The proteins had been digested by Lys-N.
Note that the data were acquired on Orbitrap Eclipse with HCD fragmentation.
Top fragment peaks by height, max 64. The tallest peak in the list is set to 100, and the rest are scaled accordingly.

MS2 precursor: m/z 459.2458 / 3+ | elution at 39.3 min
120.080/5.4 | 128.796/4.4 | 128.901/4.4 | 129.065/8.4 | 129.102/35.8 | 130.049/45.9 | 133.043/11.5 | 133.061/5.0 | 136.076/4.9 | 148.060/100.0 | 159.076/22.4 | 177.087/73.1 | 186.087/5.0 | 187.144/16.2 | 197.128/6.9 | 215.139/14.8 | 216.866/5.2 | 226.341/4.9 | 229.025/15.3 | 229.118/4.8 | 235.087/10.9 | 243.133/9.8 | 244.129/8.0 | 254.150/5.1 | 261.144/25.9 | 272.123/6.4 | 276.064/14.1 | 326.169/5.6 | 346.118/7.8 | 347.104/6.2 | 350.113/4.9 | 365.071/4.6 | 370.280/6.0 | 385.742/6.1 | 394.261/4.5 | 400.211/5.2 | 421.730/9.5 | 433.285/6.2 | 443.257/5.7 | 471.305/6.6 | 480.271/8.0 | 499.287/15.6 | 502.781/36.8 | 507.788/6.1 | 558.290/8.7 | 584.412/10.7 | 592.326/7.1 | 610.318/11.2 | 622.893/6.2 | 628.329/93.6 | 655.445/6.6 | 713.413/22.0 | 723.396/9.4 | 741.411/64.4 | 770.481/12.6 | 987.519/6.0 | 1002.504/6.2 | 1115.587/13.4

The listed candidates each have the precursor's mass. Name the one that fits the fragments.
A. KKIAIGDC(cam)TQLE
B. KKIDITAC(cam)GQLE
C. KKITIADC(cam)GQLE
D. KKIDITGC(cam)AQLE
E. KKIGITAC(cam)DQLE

C. A count of matched b and y ions gives 7 for A, 9 for B, 11 for C, 7 for D and 7 for E.

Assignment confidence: firm
Matched peaks: y1 = 148.060, y2 = 261.144, b2^2 = 129.102, b3 = 370.280, b5 = 584.412, b6 = 655.445, b7 = 770.481, b7^2 = 385.742, b9 = 987.519, b10 = 1115.587, b10^2 = 558.290, y1-18 = 130.049, y2-18 = 243.133, internal C(cam)GQ = 346.118, internal ADC(cam) = 347.104, immonium C(cam) = 133.043